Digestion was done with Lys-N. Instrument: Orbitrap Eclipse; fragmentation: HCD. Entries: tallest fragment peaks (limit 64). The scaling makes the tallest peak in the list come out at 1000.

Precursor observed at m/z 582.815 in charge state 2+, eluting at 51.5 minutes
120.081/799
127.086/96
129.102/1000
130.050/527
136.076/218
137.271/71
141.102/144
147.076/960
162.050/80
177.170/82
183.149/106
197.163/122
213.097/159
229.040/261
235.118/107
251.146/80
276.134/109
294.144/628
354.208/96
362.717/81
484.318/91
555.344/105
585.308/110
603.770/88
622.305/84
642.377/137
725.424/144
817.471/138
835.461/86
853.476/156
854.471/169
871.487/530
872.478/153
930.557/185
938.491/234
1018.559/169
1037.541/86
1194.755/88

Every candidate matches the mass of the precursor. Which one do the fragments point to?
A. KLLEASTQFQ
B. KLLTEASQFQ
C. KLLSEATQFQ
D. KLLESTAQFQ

A fits best. Matched ions (b and y): 7 for A, 4 for B, 5 for C and 5 for D.

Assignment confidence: confident
What each peak is: 147.076 is y1+, 294.144 is y2+, 484.318 is b4+, 555.344 is b5+, 642.377 is b6+, 871.487 is b8+, 1018.559 is b9+, 130.050 is y1-NH3+, 276.134 is y2-H2O+, 725.424 is b7-H2O+, 853.476 is b8-H2O+, 854.471 is b8-NH3+, 120.081 is F immonium